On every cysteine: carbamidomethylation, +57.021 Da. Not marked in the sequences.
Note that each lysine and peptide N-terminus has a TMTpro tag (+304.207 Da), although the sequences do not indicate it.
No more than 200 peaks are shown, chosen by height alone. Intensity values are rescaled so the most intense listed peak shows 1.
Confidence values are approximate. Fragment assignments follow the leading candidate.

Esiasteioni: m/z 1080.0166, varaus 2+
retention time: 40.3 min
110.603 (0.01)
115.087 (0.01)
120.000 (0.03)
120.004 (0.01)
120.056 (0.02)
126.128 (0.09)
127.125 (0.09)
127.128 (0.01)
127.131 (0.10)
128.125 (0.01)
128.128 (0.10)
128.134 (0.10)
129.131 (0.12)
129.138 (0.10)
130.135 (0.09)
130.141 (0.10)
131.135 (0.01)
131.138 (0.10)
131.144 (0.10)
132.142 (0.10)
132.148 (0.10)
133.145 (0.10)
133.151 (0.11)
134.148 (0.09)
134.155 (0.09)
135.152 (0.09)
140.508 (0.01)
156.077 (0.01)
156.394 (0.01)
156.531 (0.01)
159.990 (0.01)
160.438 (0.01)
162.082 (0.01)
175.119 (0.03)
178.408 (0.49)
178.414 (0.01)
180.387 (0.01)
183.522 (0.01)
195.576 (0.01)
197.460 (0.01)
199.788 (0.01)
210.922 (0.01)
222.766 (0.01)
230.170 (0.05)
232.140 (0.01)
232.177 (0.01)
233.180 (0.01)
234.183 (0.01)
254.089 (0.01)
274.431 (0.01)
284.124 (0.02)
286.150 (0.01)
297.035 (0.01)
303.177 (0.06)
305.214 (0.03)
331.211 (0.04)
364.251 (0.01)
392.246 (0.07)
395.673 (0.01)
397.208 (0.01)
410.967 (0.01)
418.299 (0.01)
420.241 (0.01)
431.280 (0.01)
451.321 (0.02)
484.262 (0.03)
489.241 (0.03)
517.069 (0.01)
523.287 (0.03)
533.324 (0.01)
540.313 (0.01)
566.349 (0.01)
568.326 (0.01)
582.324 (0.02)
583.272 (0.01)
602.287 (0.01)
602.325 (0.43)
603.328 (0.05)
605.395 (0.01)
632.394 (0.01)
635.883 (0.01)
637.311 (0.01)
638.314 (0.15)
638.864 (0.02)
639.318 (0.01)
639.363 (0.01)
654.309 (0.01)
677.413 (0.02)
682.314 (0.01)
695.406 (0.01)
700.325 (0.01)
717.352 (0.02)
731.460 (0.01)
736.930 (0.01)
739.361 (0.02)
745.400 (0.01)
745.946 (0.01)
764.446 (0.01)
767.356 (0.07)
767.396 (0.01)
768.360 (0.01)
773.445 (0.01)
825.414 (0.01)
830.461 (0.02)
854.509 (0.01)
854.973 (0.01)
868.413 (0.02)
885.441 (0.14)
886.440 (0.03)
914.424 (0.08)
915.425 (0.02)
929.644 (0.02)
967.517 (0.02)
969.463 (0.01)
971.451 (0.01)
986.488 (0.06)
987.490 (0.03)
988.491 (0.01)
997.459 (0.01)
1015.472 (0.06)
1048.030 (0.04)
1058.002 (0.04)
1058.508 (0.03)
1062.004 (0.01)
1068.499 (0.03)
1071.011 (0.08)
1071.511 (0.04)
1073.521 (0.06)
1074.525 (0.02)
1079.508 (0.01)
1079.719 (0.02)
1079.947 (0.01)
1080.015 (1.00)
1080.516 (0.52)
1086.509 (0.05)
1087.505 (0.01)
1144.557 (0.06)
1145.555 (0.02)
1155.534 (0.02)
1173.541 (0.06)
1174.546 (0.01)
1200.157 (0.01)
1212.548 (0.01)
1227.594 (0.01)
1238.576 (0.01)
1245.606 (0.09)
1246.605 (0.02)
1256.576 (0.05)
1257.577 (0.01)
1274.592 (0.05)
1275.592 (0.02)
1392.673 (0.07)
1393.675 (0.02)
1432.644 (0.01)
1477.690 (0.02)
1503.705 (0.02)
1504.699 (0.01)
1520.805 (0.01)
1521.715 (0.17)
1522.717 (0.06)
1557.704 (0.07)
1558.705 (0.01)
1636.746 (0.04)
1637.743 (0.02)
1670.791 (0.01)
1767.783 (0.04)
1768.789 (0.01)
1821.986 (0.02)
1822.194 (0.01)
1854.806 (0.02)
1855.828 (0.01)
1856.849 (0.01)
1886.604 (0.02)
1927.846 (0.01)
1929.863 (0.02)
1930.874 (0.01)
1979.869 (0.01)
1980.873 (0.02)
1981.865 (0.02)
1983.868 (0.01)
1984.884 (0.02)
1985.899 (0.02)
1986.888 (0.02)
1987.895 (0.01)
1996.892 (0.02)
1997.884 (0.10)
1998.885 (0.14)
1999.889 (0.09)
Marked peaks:
175.119	y1+
232.140	y2+
303.177	y3+
489.241	y5+
602.325	y6+
717.352	y7+
885.441	y9+
986.488	y10+
1073.521	y11+
1144.557	y12+
1245.606	y13+
1392.673	y14+
1521.715	y15+
1636.746	y16+
1767.783	y17+
392.246	b1+
523.287	b2+
638.314	b3+
767.356	b4+
914.424	b5+
1015.472	b6+
1086.509	b7+
1173.541	b8+
1274.592	b9+
1557.704	b12+
1670.791	b13+
286.150	y3-NH3+
700.325	y7-NH3+
868.413	y9-NH3+
969.463	y10-NH3+
1227.594	y13-H2O+
1503.705	y15-H2O+
997.459	b6-H2O+
1068.499	b7-H2O+
1155.534	b8-H2O+
1256.576	b9-H2O+
364.251	a1+
739.361	a4+
1058.508	a7+
1071.011	precursor-H2O++
1080.015	precursor++
284.124	PAD internal
397.208	PADL internal
583.272	PADLGE internal
305.214	tag ion
126.128	tag reporter
127.125	tag reporter
127.128	tag reporter
127.131	tag reporter
128.125	tag reporter
128.128	tag reporter
128.134	tag reporter
129.131	tag reporter
129.138	tag reporter
130.135	tag reporter
130.141	tag reporter
131.135	tag reporter
131.138	tag reporter
131.144	tag reporter
132.142	tag reporter
132.148	tag reporter
133.145	tag reporter
133.151	tag reporter
134.148	tag reporter
134.155	tag reporter
135.152	tag reporter
603.328	y6+ 13C
639.318	b3+ 13C
768.360	b4+ 13C
886.440	y9+ 13C
915.425	b5+ 13C
987.490	y10+ 13C
988.491	y10+ 13C2
1071.511	precursor-H2O++ 13C
1074.525	y11+ 13C
1080.516	precursor++ 13C
1087.505	b7+ 13C
1145.555	y12+ 13C
1174.546	b8+ 13C
1246.605	y13+ 13C
1257.577	b9-H2O+ 13C
1275.592	b9+ 13C
1393.675	y14+ 13C
1504.699	y15-H2O+ 13C
1522.717	y15+ 13C
1558.705	b12+ 13C
1637.743	y16+ 13C
1768.789	y17+ 13C
Peptide matches:
* SMDEFTASTPADLGEAGR, 99%
Formula: C84[13C]7H144N22[15N]2O34S | Precursor error: +0.6 ppm | Share of listed intensity explained: 75% | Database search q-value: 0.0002 | Source protein: Wings apart-like protein homolog (WAPL, Q7Z5K2) | Position in protein: 380-397 | Residues the ladder does not order: P10-A11, G14-E15

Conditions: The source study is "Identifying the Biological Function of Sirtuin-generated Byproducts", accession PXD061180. The sample was taken from Homo sapiens. Proteins were cut into peptides with trypsin. Instrument: Orbitrap Fusion Lumos; fragmentation: HCD.